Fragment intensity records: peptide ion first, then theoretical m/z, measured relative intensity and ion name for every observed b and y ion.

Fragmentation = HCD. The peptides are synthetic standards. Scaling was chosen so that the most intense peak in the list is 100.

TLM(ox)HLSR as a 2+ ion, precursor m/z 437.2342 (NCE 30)
512.29, 100 <y4>
659.33, 78 <y5>
330.17, 63 <y5^2>
175.12, 61 <y1>
215.14, 56 <b2>
375.24, 44 <y3>
386.71, 33 <y6^2>
262.15, 27 <y2>
256.65, 24 <y4^2>
612.32, 9 <b5>
362.17, 4 <b3>
499.23, 3 <b4>
306.66, 3 <b5^2>

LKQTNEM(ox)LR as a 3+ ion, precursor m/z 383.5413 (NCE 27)
175.12, 100 <y1>
288.20, 97 <y2>
518.27, 69 <y8^2>
435.24, 58 <y3>
564.28, 42 <y4>
242.19, 19 <b2>
779.37, 17 <y6>
471.29, 15 <b4>
678.32, 14 <y5>
907.43, 12 <y7>
370.24, 12 <b3>

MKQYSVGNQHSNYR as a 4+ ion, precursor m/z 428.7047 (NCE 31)
488.22, 100 <y8^2>
539.26, 55 <y4>
676.32, 41 <y5>
537.76, 34 <y9^2>
338.66, 15 <y5^2>
581.27, 13 <y10^2>
452.23, 11 <y3>
638.30, 10 <b5>
459.71, 9 <y7^2>
804.37, 9 <y6>
388.20, 8 <b3>
175.12, 8 <y1>
527.59, 8 <y13^3>
662.81, 7 <y11^2>
975.44, 7 <y8>
338.18, 7 <y2>
402.69, 5 <y6^2>
260.14, 5 <b2>
551.26, 4 <b4>
918.42, 3 <y7>
319.65, 2 <b5^2>
726.83, 1 <y12^2>
1161.54, 1 <y10>
358.84, 1 <y9^3>
1074.51, 1 <y9>

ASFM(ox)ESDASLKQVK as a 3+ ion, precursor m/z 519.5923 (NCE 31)
626.32, 100 <y11^2>
552.80, 69 <y10^2>
699.85, 34 <y12^2>
387.25, 31 <y7^2>
488.28, 28 <y9^2>
159.08, 26 <b2>
147.11, 23 <y1>
743.37, 15 <y13^2>
502.33, 13 <y4>
975.55, 9 <y9>
374.24, 9 <y3>
773.49, 7 <y7>
1104.59, 7 <y10>
246.18, 7 <y2>
888.51, 6 <y8>
444.76, 5 <y8^2>
615.42, 5 <y5>
306.14, 5 <b3>
351.73, 4 <y6^2>
308.21, 3 <y5^2>
453.18, 3 <b4>

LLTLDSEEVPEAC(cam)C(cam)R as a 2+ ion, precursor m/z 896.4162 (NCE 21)
792.31, 100 <y6>
1000.52, 31 <b9>
891.38, 18 <y7>
1020.42, 12 <y8>
1236.50, 11 <y10>
1351.53, 10 <y11>
901.45, 10 <b8>
783.33, 8 <y13^2>
328.22, 8 <b3>
1149.47, 7 <y9>
556.33, 6 <b5>
495.18, 6 <y3>
772.41, 5 <b7>
566.22, 5 <y4>

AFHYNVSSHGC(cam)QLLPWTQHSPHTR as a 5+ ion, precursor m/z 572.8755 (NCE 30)
623.81, 100 <y10^2>
694.79, 82 <b12^2>
751.34, 39 <b13^2>
416.21, 20 <y10^3>
510.28, 17 <y4>
963.48, 17 <y8>
597.31, 17 <y5>
630.76, 16 <b11^2>
575.28, 14 <y9^2>
734.37, 14 <y6>
482.24, 9 <y8^2>
862.43, 8 <y7>
356.17, 8 <b3>
633.28, 3 <b5>
633.30, 3 <b16^3>
175.12, 3 <y1>
519.24, 2 <b4>
367.69, 2 <y6^2>

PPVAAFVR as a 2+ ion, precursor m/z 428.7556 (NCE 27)
380.23, 100 <y7^2>
759.45, 84 <y7>
563.33, 57 <y5>
662.40, 30 <y6>
492.29, 13 <y4>
175.12, 8 <y1>
195.11, 7 <b2>
294.18, 6 <b3>
365.22, 4 <b4>
682.39, 4 <b7>
421.26, 4 <y3>
583.32, 3 <b6>

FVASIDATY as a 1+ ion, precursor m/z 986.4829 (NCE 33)
247.14, 100 <b2>
318.18, 44 <b3>
405.21, 27 <b4>
283.13, 14 <y2>
633.32, 7 <b6>
182.08, 4 <y1>
518.30, 2 <b5>
354.17, 2 <y3>
469.19, 1 <y4>
805.41, 1 <b8>
582.28, 1 <y5>

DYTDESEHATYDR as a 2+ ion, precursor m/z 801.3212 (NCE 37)
625.29, 100 <y5>
762.35, 97 <y6>
175.12, 78 <y1>
978.43, 73 <y8>
554.26, 68 <y4>
279.10, 61 <b2>
1222.50, 47 <y10>
1107.47, 36 <y9>
891.40, 36 <y7>
1323.54, 29 <y11>
381.68, 27 <y6^2>
453.21, 24 <y3>
662.28, 21 <y11^2>
380.15, 17 <b3>
611.75, 15 <y10^2>
290.15, 14 <y2>
489.72, 13 <y8^2>
495.17, 8 <b4>
1048.39, 8 <b9>
624.21, 7 <b5>
977.35, 6 <b8>
1149.43, 6 <b10>
743.81, 5 <y12^2>
446.20, 4 <y7^2>
840.29, 1 <b7>

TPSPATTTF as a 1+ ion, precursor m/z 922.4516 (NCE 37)
199.11, 100 <b2>
286.14, 85 <b3>
454.23, 74 <b5>
267.13, 57 <y2>
637.32, 31 <y6>
383.19, 21 <b4>
166.09, 11 <y1>
555.28, 8 <b6>
368.18, 7 <y3>
469.23, 4 <y4>
656.33, 3 <b7>
821.40, 3 <y8>
540.27, 2 <y5>

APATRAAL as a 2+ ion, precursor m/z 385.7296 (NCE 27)
350.21, 100 <y7^2>
602.36, 51 <y6>
531.32, 15 <y5>
699.41, 13 <y7>
169.10, 10 <b2>
284.66, 5 <b6^2>
132.10, 3 <y1>
568.32, 3 <b6>
639.36, 3 <b7>
320.18, 2 <b7^2>
430.28, 1 <y4>
240.13, 1 <b3>
497.28, 1 <b5>
203.14, 1 <y2>
249.15, 1 <b5^2>
301.68, 1 <y6^2>

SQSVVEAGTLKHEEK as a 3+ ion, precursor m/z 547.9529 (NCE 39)
216.10, 100 <b2>
542.26, 98 <y4>
1012.54, 61 <y9>
941.51, 49 <y8>
670.35, 43 <y5>
670.36, 43 <y12^2>
1141.58, 36 <y10>
147.11, 31 <y1>
506.77, 27 <y9^2>
276.16, 27 <y2>
571.30, 24 <y10^2>
783.44, 22 <y6>
620.83, 20 <y11^2>
884.48, 19 <y7>
405.20, 18 <y3>
303.13, 16 <b3>
1240.65, 15 <y11>
471.26, 10 <y8^2>
713.88, 4 <y13^2>
392.22, 3 <y6^2>

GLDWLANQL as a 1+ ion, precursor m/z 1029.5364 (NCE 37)
286.14, 100 <b3>
171.11, 49 <b2>
472.22, 43 <b4>
585.30, 13 <b5>
260.16, 12 <y2>
656.34, 8 <b6>
374.20, 5 <y3>
132.10, 3 <y1>